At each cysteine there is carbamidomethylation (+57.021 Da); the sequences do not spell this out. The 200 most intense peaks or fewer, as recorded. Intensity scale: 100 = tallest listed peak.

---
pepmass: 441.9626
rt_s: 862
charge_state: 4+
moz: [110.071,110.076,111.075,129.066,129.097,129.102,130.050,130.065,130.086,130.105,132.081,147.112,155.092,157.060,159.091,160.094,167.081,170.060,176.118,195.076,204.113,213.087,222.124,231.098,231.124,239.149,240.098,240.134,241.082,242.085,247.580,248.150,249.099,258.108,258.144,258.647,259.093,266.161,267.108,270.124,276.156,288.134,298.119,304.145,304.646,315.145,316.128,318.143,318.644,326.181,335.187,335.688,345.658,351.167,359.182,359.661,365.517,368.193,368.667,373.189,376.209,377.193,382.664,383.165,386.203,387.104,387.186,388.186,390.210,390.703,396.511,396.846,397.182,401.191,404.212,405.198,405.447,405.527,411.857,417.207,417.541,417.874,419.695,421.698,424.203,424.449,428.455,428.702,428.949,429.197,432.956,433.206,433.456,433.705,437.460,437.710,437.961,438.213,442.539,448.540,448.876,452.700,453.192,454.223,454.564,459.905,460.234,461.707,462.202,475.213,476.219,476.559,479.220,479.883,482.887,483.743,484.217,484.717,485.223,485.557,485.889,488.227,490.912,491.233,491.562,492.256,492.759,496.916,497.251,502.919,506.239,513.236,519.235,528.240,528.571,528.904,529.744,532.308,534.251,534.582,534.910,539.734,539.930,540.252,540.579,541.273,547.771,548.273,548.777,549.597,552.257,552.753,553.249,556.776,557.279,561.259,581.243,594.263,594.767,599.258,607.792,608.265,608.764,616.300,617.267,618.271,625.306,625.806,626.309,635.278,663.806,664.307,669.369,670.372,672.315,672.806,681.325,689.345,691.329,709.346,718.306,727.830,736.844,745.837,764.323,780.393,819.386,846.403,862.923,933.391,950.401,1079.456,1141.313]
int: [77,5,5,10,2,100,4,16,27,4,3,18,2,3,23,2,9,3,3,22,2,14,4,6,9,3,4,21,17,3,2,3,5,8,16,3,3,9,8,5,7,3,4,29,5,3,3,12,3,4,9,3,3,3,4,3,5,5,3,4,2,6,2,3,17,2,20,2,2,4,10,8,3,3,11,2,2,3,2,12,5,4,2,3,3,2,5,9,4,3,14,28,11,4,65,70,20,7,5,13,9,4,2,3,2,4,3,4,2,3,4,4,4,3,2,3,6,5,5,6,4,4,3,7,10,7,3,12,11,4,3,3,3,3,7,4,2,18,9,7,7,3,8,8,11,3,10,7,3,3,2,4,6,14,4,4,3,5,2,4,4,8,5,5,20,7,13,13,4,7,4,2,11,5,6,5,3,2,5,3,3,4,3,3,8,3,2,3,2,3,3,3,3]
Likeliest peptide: EEEKHEWQHKQEK
Probability: 0.99
Chemical formula: C76H113N23O26 | Precursor error: -0.8 ppm | Cleavages seen: 10 of 12 | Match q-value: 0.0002
Annotation:
110.071	Imm-H
111.075	Imm-H isotope
129.102	y1-H2O
130.086	y1-NH3
147.112	y1
159.091	Imm-W
160.094	Imm-W isotope
231.098	a2
240.098	internal QE-H2O
241.082	b2-H2O
242.085	b2-H2O isotope
249.099	internal HE-H2O
258.108	internal QE
258.144	y2-H2O
259.093	b2
266.161	internal KH
267.108	internal HE
276.156	y2
288.134	internal EW-CO
298.119	internal EW-H2O
315.145	internal WQ
316.128	internal EW
318.143	b5-H2O^2
318.644	b5-H2O^2 isotope
326.181	y5-H2O^2
335.187	y5^2
335.688	y5^2 isotope
382.664	b6-H2O^2
386.203	y3-H2O
387.186	y3-NH3
388.186	y3-NH3 isotope
390.210	y6-H2O^2
390.703	y6-NH3^2
404.212	y3
417.207	y9^3
417.541	y9^3 isotope
417.874	y9^3 2nd isotope
437.460	parent-H2O^4
437.710	parent-NH3^4
437.961	parent-NH3^4 isotope
438.213	parent-NH3^4 2nd isotope
459.905	y10^3
483.743	y7-NH3^2
492.256	y7^2
492.759	y7^2 isotope
502.919	y11^3
532.308	y4
539.734	b8-H2O^2
547.771	y8-H2O^2
548.273	y8-H2O^2 isotope
548.777	y8-H2O^2 2nd isotope
556.776	y8^2
557.279	y8^2 isotope
581.243	internal HEWQ
608.265	b9-H2O^2
608.764	b9-H2O^2 isotope
616.300	y9-H2O^2
617.267	b9^2
625.306	y9^2
625.806	y9^2 isotope
626.309	y9^2 2nd isotope
635.278	b5-H2O
669.369	y5
670.372	y5 isotope
672.315	b10-H2O^2
672.806	b10-NH3^2
764.323	b6-H2O
780.393	y6-NH3
950.401	b7-H2O

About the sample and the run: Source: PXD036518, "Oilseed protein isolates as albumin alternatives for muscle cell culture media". Alkaline extraction (pH 12.5), acid precipitation (pH 4.5), resolubilization at pH 7.2, 3 kDa ultrafiltration; DTT/IAA, S-trap trypsin digestion; nanoLC C18 100-min gradient, Orbitrap Exploris 480 DDA. Recorded for this sample: organism: Glycine max; material: soybean protein isolate; extract: alkaline extraction, acid precipitation, soluble at pH 7.2, ultrafiltration 3 kDa. Enzyme used for proteolysis: trypsin. The mass spectrometer used was Orbitrap Exploris 480, with HCD as the fragmentation method.